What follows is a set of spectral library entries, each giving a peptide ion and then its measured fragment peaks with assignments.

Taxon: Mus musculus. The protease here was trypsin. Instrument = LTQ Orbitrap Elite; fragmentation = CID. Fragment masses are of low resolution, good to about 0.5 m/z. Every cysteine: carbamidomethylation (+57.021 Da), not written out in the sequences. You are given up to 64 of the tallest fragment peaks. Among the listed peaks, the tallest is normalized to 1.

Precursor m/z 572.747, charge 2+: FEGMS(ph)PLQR
moz 873.41 abundance 0.021 annotation b8-H3PO4 iso1
moz 872.32 abundance 0.052 annotation b8-H3PO4
moz 869.26 abundance 0.145 annotation y7 iso1
moz 868.25 abundance 0.395 annotation y7
moz 814.44 abundance 0.054
moz 811.22 abundance 0.026 annotation y6
moz 804.82 abundance 0.039
moz 771.27 abundance 0.034
moz 770.29 abundance 0.053 annotation y7-H3PO4
moz 765.53 abundance 0.025
moz 759.26 abundance 0.022
moz 757.00 abundance 0.030
moz 744.27 abundance 0.027 annotation b7-H3PO4
moz 723.23 abundance 0.022
moz 722.40 abundance 0.097
moz 681.18 abundance 0.035 annotation y5 iso1
moz 680.24 abundance 0.115 annotation y5
moz 674.34 abundance 0.022
moz 673.54 abundance 0.046
moz 563.83 abundance 0.181 annotation prec-H2O++
moz 562.95 abundance 0.084
moz 561.10 abundance 0.040
moz 560.28 abundance 0.021
moz 556.23 abundance 0.021
moz 555.23 abundance 0.165
moz 554.44 abundance 0.103
moz 553.14 abundance 0.126
moz 552.54 abundance 0.020
moz 550.47 abundance 0.021
moz 549.43 abundance 0.050
moz 548.41 abundance 0.202
moz 547.15 abundance 0.030
moz 544.22 abundance 0.030
moz 542.63 abundance 0.073
moz 540.40 abundance 0.212
moz 539.58 abundance 0.313
moz 536.27 abundance 0.023
moz 534.25 abundance 0.114 annotation b5-H3PO4
moz 533.35 abundance 0.042
moz 531.45 abundance 0.024
moz 526.85 abundance 0.031
moz 524.81 abundance 0.045
moz 523.81 abundance 1.000 annotation prec-H3PO4++
moz 522.87 abundance 0.062
moz 515.30 abundance 0.049
moz 514.51 abundance 0.075
moz 513.29 abundance 0.126 annotation y4
moz 510.09 abundance 0.024
moz 507.10 abundance 0.027
moz 506.04 abundance 0.022
moz 501.12 abundance 0.025
moz 499.15 abundance 0.060
moz 465.14 abundance 0.043 annotation b4
moz 459.04 abundance 0.042
moz 437.10 abundance 0.034 annotation a4
moz 434.70 abundance 0.048
moz 402.90 abundance 0.036
moz 389.08 abundance 0.036
moz 334.01 abundance 0.053 annotation b3
moz 303.09 abundance 0.022 annotation y2
moz 276.98 abundance 0.126 annotation b2
moz 272.02 abundance 0.041
moz 248.98 abundance 0.108 annotation a2
moz 185.98 abundance 0.039
Chance of being right: 0.99